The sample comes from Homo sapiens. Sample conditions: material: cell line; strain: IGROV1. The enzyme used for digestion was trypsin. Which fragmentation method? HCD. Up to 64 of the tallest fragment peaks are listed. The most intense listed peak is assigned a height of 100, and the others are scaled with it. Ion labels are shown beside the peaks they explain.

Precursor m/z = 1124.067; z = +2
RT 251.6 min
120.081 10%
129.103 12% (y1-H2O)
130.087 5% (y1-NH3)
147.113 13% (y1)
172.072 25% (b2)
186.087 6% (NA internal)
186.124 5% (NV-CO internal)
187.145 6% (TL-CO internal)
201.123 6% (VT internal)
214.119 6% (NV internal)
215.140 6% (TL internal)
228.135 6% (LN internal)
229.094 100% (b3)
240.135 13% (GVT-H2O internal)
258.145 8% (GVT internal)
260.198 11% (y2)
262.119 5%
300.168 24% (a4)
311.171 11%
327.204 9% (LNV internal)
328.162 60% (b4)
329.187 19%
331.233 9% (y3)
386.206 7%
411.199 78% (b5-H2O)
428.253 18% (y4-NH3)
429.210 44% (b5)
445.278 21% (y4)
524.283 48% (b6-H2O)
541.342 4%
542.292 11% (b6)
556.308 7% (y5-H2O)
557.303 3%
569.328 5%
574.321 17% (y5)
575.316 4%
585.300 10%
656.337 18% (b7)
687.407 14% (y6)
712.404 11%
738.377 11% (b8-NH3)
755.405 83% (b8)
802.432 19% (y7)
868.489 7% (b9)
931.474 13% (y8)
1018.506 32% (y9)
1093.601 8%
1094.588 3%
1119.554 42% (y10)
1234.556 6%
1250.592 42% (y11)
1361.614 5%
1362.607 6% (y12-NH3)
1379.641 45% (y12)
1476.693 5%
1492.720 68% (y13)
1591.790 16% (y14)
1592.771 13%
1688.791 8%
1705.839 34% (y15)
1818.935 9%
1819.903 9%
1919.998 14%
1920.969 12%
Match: (carb)-GAGVTLNVLEMTSEDLENALK (0.99)
Calculated mass: 2246.1100 Da
Observed mass: 2246.119 Da